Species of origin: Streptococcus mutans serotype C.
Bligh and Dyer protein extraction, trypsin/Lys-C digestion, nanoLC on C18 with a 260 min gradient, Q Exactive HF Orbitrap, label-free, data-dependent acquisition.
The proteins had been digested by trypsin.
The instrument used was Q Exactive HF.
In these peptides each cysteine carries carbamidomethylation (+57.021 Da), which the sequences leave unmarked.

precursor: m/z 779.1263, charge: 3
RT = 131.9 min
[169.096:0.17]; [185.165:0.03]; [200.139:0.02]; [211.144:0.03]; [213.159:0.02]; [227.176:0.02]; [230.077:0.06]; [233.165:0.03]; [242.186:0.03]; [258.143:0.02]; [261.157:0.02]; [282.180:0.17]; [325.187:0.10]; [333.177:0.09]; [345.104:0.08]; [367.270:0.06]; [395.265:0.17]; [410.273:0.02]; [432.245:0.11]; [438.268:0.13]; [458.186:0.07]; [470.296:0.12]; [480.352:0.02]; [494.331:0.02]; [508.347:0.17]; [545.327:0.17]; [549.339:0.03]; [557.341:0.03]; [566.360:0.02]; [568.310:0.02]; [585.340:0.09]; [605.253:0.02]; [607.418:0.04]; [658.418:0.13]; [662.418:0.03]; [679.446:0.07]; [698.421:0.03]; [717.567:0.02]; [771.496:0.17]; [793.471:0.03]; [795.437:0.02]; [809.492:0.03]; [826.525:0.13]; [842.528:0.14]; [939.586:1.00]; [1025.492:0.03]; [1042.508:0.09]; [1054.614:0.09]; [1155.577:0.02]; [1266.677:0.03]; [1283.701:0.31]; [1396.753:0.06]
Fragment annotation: y3 +GEK (333.177), y4 +V (432.245), y5 +L (545.327), y6 +I (658.418), y7 +L (771.496), y8 +A (842.528), y13 (1396.753), b2 +KL (242.186), b5 +PLN (566.360), b6 +L (679.446), b7 +F (826.525), b8 +I (939.586), b8 2+ (470.296), b9 +D (1054.614), b11 +ND (1283.701), y2-H2O (258.143), b5-NH3 (549.339), b6-NH3 (662.418), b7-NH3 (809.492), b11-NH3 (1266.677), internal PA (169.096), internal LV-CO (185.165), internal LP (211.144), internal LV (213.159), internal LI (227.176), internal DN (230.077), internal LF-CO (233.165), internal LF (261.157), internal IPA (282.180), internal PLN (325.187), internal DND (345.104), internal IPAL (395.265), internal LPLN (438.268), internal IDND (458.186), internal PALIL (508.347), internal PLNLF (585.340), internal PALILV (607.418), internal PLNLFI (698.421)
Top candidate: KLPLNLFIDNDIPALILVGEK
Confidence: 0.99
Modifications: none | Formula: C110H183N25O30 | Monoisotopic mass: 2334.3563 Da | Error: +0.3 ppm | Bonds covered: 13 of 20 | Observed mass: 2334.357 Da | Stretches of unproven order: K1-L2, P3-N5, N10-D11, I12-P13, G19-K21